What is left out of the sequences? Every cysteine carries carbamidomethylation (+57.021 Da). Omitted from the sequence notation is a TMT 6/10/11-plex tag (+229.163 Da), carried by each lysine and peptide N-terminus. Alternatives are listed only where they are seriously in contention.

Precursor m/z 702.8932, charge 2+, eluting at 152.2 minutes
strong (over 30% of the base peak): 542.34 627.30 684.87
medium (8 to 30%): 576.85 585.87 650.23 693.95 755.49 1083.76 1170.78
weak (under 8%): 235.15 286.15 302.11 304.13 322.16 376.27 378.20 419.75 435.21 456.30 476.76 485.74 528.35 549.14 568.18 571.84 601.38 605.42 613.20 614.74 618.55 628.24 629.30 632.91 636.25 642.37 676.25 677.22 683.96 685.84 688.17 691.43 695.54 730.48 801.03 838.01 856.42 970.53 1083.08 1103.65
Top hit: IIDAITNLSTD
Estimated confidence: secure
Theoretical neutral mass: 1403.7711 Da
Explained intensity: 28%
Cleavages seen: 6 of 10
Protein match: COP9 signalosome complex subunit 3 (PAPYR_5380, A0ABQ8ULM5)
Location: 4-14
Taxon: Paratrimastix pyriformis
Neutral mass: 1403.772 Da
Order not fixed by the main ion series: I1-A4, T10-D11
Peak annotations:
y_2	235.15
y_3-H2O	304.13
y_3	322.16
b_4	642.37
y_6	650.23
prec-H2O 2+	693.95
b_5	755.49
b_6	856.42
b_7	970.53
b_8	1083.76
b_9	1170.78

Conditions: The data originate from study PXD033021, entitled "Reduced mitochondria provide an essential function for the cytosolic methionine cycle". organism=Paratrimastix pyriformis. Sample details: material: cells; tmt channels: differential centrifugation subcellular fractions (LOPIT). The protease here was trypsin. The mass spectrometer used was Orbitrap Fusion, with CID as the fragmentation method. MS2 resolution: low (0.5 m/z tolerance).